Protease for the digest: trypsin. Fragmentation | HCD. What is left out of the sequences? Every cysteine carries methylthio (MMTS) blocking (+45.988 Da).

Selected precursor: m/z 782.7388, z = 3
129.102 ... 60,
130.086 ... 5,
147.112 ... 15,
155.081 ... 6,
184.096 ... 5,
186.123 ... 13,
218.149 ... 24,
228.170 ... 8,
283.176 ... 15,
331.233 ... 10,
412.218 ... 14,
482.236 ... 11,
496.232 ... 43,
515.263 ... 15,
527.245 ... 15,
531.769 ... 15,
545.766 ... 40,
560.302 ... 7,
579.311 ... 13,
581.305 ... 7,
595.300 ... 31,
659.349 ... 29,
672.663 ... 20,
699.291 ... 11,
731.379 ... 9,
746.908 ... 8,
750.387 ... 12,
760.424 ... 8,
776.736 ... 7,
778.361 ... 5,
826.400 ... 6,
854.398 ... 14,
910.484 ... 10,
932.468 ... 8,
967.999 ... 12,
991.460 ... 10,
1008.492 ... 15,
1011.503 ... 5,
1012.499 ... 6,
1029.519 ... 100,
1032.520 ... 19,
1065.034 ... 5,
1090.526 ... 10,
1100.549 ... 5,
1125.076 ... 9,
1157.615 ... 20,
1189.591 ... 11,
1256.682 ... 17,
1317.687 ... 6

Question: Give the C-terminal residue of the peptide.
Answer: It is lysine (K).

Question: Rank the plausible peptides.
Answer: PGKEDGNGVHVVKPGDTVNDIAK
Probability correct: 99%
Alternatives: none

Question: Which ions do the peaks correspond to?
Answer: 129.102 = y1-H2O; 130.086 = y1-NH3; 147.112 = y1; 155.081 = b2; 186.123 = GK internal; 218.149 = y2; 228.170 = VK internal; 283.176 = b3; 331.233 = y3; 412.218 = b4; 496.232 = b10^2+; 515.263 = y10^2+; 527.245 = b5; 545.766 = b11^2+; 560.302 = y5; 579.311 = y11^2+; 595.300 = b12^2+; 659.349 = b13^2+; 731.379 = y21^3+; 746.908 = y14^2+; 750.387 = y22^3+; 760.424 = y7; 776.736 = prec-H2O^3+; 826.400 = a9; 854.398 = b9; 910.484 = y18^2+; 932.468 = y9; 967.999 = y19^2+; 991.460 = b10; 1008.492 = b20^2+; 1011.503 = y10-H2O; 1012.499 = y10-NH3; 1029.519 = y10; 1032.520 = y20^2+; 1065.034 = b21^2+; 1090.526 = b11; 1100.549 = b22^2+; 1125.076 = y22^2+; 1157.615 = y11; 1189.591 = b12; 1256.682 = y12; 1317.687 = b13